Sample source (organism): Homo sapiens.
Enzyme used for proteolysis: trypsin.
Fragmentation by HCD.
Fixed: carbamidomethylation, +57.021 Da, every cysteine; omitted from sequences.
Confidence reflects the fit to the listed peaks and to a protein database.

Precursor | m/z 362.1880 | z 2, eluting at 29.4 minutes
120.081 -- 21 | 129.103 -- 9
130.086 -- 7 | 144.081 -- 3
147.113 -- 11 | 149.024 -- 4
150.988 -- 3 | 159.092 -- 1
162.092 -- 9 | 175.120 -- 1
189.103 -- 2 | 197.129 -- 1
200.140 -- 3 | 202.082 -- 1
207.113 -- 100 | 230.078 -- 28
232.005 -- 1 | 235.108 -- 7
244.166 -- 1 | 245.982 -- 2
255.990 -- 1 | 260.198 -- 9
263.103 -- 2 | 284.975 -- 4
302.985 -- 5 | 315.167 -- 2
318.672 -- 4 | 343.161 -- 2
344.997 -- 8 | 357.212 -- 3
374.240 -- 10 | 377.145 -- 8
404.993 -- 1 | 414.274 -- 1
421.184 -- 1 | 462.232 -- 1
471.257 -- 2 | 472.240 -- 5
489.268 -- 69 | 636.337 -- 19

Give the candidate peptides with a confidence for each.
SFDNIK [high, 99%]

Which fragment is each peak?
147.113 [y1], 260.198 [y2], 374.240 [y3], 489.268 [y4], 636.337 [y5], 318.672 [y5++], 235.108 [b2], 129.103 [y1-H2O], 130.086 [y1-NH3], 357.212 [y3-NH3], 471.257 [y4-H2O], 472.240 [y4-NH3], 207.113 [a2], 202.082 [internal DN-CO], 230.078 [internal DN], 263.103 [internal FD], 343.161 [internal DNI], 377.145 [internal FDN], 120.081 [imm. F]

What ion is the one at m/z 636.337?
Identity of m/z 636.337: y5 - the last 5 residues (FDNIK), charge 1+.

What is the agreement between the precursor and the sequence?
Referenced to the computed m/z of 362.1872, the error is +2.1 ppm.

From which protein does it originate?
Ras-related protein Rab-8B (RAB8B, Q92930), residues 95 to 100; number of other genes with the same peptide: 2.

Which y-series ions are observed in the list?
y1, y2, y3, y4 and y5.